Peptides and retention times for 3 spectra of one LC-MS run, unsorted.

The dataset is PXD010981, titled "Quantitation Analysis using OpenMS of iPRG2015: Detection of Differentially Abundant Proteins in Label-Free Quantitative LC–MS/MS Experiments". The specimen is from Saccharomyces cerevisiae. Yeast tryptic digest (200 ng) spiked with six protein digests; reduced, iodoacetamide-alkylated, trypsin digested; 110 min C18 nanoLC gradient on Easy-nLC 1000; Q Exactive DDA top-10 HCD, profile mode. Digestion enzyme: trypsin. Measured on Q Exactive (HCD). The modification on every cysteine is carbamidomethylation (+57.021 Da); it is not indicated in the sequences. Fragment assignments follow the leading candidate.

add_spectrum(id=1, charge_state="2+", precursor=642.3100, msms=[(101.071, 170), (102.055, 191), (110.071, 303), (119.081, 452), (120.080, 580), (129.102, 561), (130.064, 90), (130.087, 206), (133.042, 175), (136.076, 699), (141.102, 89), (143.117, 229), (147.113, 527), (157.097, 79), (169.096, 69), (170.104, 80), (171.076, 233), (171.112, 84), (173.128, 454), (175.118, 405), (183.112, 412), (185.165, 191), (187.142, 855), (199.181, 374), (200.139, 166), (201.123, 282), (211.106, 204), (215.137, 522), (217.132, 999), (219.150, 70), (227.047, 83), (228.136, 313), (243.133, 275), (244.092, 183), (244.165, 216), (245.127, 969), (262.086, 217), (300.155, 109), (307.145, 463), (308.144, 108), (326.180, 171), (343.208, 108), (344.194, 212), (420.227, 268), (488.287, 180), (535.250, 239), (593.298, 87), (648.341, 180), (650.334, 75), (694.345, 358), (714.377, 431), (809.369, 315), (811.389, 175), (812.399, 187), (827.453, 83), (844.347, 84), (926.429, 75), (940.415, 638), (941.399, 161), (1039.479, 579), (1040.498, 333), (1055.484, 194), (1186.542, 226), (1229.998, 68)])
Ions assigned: imm. F = 120.080; imm. Y = 136.076; y1 = 175.118; a2 = 217.132; b2 = 245.127; y3-NH3 = 326.180; y3 = 343.208; b3 = 344.194; y5 = 593.298; y6 = 694.345; y7 = 809.369; y8 = 940.415; b8 = 941.399; y9 = 1039.479; y10 = 1186.542
Potential peptides:
  PFVMDTSYPAR: 99%
Recorded at 62.3 min

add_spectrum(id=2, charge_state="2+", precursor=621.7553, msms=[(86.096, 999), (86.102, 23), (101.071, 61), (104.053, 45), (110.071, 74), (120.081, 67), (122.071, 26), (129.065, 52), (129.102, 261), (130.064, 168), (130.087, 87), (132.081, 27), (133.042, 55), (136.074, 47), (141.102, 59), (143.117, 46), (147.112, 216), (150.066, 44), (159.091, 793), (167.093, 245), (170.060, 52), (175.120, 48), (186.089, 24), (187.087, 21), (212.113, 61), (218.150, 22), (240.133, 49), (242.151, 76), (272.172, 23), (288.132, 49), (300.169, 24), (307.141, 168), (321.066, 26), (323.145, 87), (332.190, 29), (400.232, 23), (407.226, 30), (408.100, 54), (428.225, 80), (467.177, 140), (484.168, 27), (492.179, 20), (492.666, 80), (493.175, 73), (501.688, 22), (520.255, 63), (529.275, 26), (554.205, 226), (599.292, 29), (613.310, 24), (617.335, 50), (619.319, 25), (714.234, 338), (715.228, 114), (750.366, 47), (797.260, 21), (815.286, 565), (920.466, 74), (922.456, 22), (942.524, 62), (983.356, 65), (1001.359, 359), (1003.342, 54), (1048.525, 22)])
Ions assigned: imm. L/I = 86.096; a2 = 101.071; b2 = 129.065; y1-H2O = 129.102; y1-NH3 = 130.087; imm. C(cam) = 133.042; y1 = 147.112; imm. W = 159.091; b3 = 242.151; internal WT = 288.132; internal IW = 300.169; y2 = 307.141; internal CC = 321.066; a4 = 400.232; internal CSC = 408.100; b4 = 428.225; y3 = 467.177; y7-H2O++ = 492.179; y7-NH3++ = 492.666; b5 = 529.275; y4 = 554.205; y5 = 714.234; y6 = 815.286; y7-H2O = 983.356; y7 = 1001.359
Potential peptides:
  AGIWTCSCCK: 99%
Recorded at 45.1 min

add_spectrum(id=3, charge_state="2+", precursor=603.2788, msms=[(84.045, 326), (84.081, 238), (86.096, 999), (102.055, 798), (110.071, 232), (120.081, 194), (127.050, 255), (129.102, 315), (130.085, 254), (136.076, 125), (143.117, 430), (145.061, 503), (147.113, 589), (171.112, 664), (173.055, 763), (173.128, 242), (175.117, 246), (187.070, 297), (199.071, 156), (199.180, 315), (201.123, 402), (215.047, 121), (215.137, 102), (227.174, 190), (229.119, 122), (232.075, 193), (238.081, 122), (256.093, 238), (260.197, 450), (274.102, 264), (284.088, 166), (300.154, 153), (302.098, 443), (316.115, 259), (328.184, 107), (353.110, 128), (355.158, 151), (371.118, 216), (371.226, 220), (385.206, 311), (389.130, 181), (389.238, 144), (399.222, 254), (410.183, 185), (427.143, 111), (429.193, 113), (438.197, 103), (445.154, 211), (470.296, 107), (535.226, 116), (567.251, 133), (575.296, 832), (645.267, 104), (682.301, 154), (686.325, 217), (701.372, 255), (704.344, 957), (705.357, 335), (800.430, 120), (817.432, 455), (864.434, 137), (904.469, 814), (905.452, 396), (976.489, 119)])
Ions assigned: imm. E-H2O = 84.045; imm. K-NH3 = 84.081; imm. L/I = 86.096; imm. E = 102.055; y1-H2O = 129.102; y1-NH3 = 130.085; a2 = 145.061; y1 = 147.113; b2 = 173.055; internal SL-CO = 173.128; internal GE = 187.070; internal SL = 201.123; y2 = 260.197; a3 = 274.102; b3-H2O = 284.088; internal LEG = 300.154; b3 = 302.098; internal EGE = 316.115; b4-H2O = 371.118; y3-H2O = 371.226; b4 = 389.130; y3 = 389.238; internal EGEE = 445.154; y5 = 575.296; y6-H2O = 686.325; y6 = 704.344; y7 = 817.432; y8 = 904.469
Potential peptides:
  N[Deamidated]GESLEGEEIK: 99%
Recorded at 46.1 min